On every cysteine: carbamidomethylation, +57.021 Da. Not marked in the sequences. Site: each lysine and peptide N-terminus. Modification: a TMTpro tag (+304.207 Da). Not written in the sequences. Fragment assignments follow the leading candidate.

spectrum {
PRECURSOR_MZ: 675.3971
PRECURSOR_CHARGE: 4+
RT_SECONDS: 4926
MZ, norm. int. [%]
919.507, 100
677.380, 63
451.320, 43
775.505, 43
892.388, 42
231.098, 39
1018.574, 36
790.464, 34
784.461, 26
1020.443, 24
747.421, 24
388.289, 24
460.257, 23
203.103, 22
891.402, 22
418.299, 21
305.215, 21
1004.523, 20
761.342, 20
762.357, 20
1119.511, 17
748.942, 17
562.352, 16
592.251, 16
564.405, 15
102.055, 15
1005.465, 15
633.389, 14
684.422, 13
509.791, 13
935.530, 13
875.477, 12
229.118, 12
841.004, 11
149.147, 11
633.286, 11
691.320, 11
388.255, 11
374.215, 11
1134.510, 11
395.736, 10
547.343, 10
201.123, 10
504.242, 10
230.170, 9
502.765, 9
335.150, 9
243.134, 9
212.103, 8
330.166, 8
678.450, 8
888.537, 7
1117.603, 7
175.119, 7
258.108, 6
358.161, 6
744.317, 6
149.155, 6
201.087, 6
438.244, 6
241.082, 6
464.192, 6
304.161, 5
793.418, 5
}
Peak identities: 102.055 (immonium E), 201.087 (int AE), 201.123 (int DL-CO), 212.103 (int PN), 229.118 (int DL), 243.134 (int LE), 305.215 (tag ion), 358.161 (int DLE), 388.255 (y4++), 418.299 (b1), 451.320 (y1), 562.352 (b3), 564.405 (y2), 633.389 (int AEK), 677.380 (b4), 678.450 (y3), 684.422 (y6++), 748.942 (y7++), 775.505 (y4), 784.461 (y8++), 790.464 (b5), 793.418 (int AEKC), 841.004 (y9++), 919.507 (b6), 935.530 (y5), 1018.574 (b7)
Matches: {"ISGDLEVLAEKCPNLK": "almost certain"}
Mods: only the fixed ones; Explained intensity: 52%

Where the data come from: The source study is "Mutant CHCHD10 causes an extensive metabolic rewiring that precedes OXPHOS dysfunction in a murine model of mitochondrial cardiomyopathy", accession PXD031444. The sample was sourced from Mus musculus. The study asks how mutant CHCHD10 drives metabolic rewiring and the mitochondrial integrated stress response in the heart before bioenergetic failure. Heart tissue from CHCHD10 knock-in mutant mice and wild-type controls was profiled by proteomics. The sample: material: heart. The digest was prepared with trypsin. Acquisition details: instrument Orbitrap Fusion Lumos, fragmentation HCD.